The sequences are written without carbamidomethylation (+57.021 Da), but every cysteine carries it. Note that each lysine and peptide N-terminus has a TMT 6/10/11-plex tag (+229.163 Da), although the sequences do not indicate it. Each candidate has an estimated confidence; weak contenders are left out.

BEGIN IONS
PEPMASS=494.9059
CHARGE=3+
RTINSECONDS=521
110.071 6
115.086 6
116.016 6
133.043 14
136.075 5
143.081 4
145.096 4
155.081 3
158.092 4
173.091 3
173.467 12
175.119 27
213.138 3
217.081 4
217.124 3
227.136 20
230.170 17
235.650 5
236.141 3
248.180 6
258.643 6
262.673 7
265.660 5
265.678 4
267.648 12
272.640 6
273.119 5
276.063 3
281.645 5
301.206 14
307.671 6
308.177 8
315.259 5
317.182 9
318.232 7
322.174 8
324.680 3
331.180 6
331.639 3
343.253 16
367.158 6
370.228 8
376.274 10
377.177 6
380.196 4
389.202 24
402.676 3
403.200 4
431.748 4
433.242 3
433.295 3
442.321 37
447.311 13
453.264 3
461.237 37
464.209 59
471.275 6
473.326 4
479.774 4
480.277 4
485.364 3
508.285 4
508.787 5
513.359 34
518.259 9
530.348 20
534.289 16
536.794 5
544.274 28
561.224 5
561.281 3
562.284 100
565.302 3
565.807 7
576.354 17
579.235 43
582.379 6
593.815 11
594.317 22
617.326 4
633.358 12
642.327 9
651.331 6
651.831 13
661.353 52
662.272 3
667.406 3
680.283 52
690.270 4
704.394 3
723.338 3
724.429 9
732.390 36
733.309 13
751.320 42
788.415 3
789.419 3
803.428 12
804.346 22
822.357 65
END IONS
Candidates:
1) ACTVAATDSSDR	0.99
Mods: only the fixed ones; Formula: C55[13C]4H100N17[15N]O24S; Intensity explained: 58%; Bonds covered: 10 of 11; Observed mass: 1481.696 Da
Peak assignments: 175.119 -> y1 +R | 377.177 -> y3 +SD | 464.209 -> y4 +S | 579.235 -> y5 +D | 680.283 -> y6 +T | 751.320 -> y7 +A | 822.357 -> y8 +A | 301.206 -> b1 +A | 461.237 -> b2 +C | 562.284 -> b3 +T | 661.353 -> b4 +V | 732.390 -> b5 +A | 803.428 -> b6 +A | 158.092 -> y1-NH3 | 273.119 -> y2-NH3 | 561.224 -> y5-H2O | 662.272 -> y6-H2O | 331.639 -> y6-H2O 2+ | 733.309 -> y7-H2O | 367.158 -> y7-H2O 2+ | 804.346 -> y8-H2O | 402.676 -> y8-H2O 2+ | 544.274 -> b3-H2O | 433.242 -> a2 | 534.289 -> a3 | 633.358 -> a4 | 704.394 -> a5 | 115.086 -> internal AA-CO | 143.081 -> internal AA | 145.096 -> internal AT-CO | 155.081 -> internal AT-H2O | 173.091 -> internal AT | 217.081 -> internal TD | 133.043 -> imm. C(cam) | 230.170 -> whole tag

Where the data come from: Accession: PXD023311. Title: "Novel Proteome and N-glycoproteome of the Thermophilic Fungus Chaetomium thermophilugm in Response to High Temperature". Derived from Thermochaetoides thermophila. Proteins were subjected to digestion with trypsin. Instrument: Q Exactive Plus; fragmentation: HCD.